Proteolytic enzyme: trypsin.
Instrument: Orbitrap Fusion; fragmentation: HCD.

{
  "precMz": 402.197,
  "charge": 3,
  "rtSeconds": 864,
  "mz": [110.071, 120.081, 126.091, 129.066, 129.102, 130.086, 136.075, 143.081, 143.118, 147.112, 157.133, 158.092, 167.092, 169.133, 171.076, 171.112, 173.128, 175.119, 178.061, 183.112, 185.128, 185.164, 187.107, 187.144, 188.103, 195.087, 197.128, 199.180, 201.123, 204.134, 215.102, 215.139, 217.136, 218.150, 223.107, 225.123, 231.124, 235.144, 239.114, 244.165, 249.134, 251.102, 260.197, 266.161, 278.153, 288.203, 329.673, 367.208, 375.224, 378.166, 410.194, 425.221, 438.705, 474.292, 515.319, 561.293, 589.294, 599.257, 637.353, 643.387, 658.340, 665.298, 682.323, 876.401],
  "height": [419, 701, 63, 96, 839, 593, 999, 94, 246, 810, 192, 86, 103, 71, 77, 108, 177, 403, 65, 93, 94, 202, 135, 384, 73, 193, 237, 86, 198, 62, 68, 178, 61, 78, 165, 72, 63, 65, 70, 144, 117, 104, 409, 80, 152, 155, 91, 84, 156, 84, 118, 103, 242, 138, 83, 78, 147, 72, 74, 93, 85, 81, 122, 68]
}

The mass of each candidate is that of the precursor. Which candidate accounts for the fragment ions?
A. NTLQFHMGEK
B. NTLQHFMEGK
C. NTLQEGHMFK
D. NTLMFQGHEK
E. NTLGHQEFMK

E: NTLGHQEFMK. For the b and y ions, the match counts are 4 for A, 5 for B, 4 for C, 3 for D and 7 for E.

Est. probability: 99%
Assigned peaks:
| m/z | ion |
|---|---|
| 129.102 | y1-H2O+ |
| 147.112 | y1+ |
| 120.081 | imm. F |
| 130.086 | y1-NH3+ |
| 110.071 | imm. H |
| 438.705 | y7++ |
| 278.153 | y2+ |
| 682.323 | y5+ |
| 410.194 | y6++ |
| 425.221 | y3+ |
| 665.298 | y5-NH3+ |
| 188.103 | a2+ |
| 876.401 | y7+ |
Likely also present: KHTLSYVDIK [z=3] - y2+ 260.197, b2+ 266.161, b3+ 367.208, y3+ 375.224, y4+ 474.292, y5+ 637.353